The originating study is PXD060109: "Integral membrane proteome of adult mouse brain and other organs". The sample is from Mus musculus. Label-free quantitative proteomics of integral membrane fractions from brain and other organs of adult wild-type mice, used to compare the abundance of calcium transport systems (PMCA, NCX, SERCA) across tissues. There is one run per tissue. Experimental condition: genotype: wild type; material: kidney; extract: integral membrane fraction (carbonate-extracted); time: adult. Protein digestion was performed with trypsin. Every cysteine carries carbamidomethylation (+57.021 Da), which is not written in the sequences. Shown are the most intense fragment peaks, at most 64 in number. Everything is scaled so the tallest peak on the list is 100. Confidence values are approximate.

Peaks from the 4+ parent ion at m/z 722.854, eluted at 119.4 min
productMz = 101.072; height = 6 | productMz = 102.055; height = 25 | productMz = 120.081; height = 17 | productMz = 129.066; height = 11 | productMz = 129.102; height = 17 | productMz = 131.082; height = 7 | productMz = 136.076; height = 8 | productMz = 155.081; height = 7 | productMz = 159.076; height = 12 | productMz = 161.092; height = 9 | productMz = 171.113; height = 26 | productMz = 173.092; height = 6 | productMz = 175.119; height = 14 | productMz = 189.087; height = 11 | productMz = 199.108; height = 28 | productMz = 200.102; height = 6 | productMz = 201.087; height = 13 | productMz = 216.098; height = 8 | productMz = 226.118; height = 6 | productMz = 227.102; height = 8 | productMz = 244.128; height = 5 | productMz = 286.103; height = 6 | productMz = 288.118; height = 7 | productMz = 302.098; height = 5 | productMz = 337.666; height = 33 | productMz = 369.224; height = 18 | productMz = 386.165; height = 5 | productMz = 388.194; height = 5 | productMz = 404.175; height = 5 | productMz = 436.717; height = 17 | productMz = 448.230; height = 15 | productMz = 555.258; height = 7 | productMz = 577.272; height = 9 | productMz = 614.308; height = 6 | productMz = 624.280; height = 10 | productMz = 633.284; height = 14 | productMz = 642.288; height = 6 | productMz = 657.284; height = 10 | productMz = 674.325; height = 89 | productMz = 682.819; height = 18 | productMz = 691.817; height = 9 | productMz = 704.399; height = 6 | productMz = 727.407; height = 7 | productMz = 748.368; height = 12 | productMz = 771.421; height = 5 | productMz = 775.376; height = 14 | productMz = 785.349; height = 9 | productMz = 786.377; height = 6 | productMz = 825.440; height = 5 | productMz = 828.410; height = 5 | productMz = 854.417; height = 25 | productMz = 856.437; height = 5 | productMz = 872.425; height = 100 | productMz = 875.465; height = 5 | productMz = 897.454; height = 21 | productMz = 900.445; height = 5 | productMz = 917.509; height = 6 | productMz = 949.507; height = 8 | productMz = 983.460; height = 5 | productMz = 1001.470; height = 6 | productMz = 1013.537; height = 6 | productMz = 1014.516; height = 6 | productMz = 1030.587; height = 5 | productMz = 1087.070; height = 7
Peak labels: y1+ +R = 175.119, y3+ +SW = 448.230, y4+ +E = 577.272, y5+ +P = 674.325, y5++ = 337.666, y6+ +T = 775.376, y6++ = 388.194, y7+ +P = 872.425, y7++ = 436.717, y8+ +E = 1001.470, b2+ +TS = 189.087, b4+ +NT = 404.175, y7-H2O+ = 854.417, y8-H2O+ = 983.460, b3-NH3+ = 286.103, b4-H2O+ = 386.165, b7-NH3+ = 657.284, a2+ = 161.092, int SA-CO = 131.082, int SA = 159.076, int PT-CO = 171.113, int AE-CO = 173.092, int PT = 199.108, int AE = 201.087, int NT = 216.098, int EP = 227.102, int DK = 244.128, int SAE = 288.118, immonium E = 102.055
Assignment: TSNTNGVDTILDKVDGVSAEPTPESWR
Assignment confidence: 90%
PTMs: none
Intensity explained: 63%
Taxon: Mus musculus
Order taken from the database: T1-S2, N3-T4, N5-A19, S25-W26